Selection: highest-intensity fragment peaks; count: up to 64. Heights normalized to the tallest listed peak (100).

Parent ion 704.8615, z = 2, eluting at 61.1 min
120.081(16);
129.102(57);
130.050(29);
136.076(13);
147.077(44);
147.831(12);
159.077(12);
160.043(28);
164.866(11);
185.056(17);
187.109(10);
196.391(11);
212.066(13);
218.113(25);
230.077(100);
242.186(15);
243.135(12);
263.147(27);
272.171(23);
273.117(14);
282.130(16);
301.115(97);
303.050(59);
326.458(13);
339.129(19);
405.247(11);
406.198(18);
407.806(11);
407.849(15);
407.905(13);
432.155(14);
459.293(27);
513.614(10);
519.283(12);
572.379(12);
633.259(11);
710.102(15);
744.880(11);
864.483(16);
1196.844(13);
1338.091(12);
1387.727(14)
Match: DNAMLEYLKIAQ, probability 0.99
Mods: none
Chemical formula: C62H101N15O20S
Monoisotopic mass: 1407.7068 Da
From protein: Ezrin (EZR, P15311)
Taxon: Homo sapiens
Specificity: one end was not made by the enzyme
Interpreted peaks: 230.077 -> b2, 301.115 -> b3, 147.077 -> y1, 130.050 -> y1-NH3, 459.293 -> y4, 218.113 -> y2, 406.198 -> int LEY, 864.483 -> y7, 242.186 -> int LK, 273.117 -> a3, 432.155 -> b4, 136.076 -> immonium Y, 212.066 -> b2-H2O, 519.283 -> int LEYL, 243.135 -> int LE, 572.379 -> y5, 405.247 -> int YLK

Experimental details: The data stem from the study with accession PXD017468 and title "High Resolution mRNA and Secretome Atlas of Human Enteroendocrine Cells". The sample originates from Homo sapiens. Human gut organoids were induced to form enteroendocrine cells by transient NEUROG3 expression to map the hormones and peptides these cells secrete. Conditioned media from forskolin-stimulated organoids were split by a 10 kDa filter, and the endogenous peptide filtrate was analysed by LC-MS. Ileal enteroendocrine organoid secretomes are compared with control organoids in triplicate. Sample details: material: organoid conditioned medium; treatment: forskolin; dose: 10 µM; time: 24 h secretion after 5 days differentiation; extract: 10 kDa filtrate, endogenous peptides. Protein cleavage by trypsin. Instrument: Q Exactive HF; fragmentation: HCD.